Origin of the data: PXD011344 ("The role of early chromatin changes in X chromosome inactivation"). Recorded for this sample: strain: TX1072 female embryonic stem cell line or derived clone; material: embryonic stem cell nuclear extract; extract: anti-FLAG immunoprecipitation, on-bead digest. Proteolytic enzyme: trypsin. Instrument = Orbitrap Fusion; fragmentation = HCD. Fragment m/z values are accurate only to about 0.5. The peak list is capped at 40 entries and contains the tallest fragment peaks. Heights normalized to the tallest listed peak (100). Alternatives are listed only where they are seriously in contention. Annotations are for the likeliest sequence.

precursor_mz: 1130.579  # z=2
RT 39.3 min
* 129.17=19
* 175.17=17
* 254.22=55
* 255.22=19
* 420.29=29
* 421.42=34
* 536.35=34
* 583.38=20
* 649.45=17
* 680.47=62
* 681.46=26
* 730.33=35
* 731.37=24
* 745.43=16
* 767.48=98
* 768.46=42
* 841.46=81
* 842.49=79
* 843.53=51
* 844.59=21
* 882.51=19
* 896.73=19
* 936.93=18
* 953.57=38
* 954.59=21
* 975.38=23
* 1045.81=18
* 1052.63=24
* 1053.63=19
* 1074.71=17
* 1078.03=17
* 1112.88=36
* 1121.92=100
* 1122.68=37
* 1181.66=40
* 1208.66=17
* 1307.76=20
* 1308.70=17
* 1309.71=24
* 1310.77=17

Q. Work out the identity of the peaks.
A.
mz,ion
175.17,y1
583.38,y5
680.47,y6
767.48,y7
882.51,y8
953.57,y9
1052.63,y10
1181.66,y11
1309.71,y12
1045.81,y20^2+
1208.66,b12
1307.76,b13
745.43,b8-18
936.93,y18^2+ or b19^2+
1121.92,precursor-18^2+
681.46,y6 M+1
768.46,y7 M+1
954.59,y9 M+1
1053.63,y10 M+1
1308.70,b13 M+1
1310.77,y12 M+1

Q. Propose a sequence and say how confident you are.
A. IGSMSSVTSTKEVADSPPPLTR - very high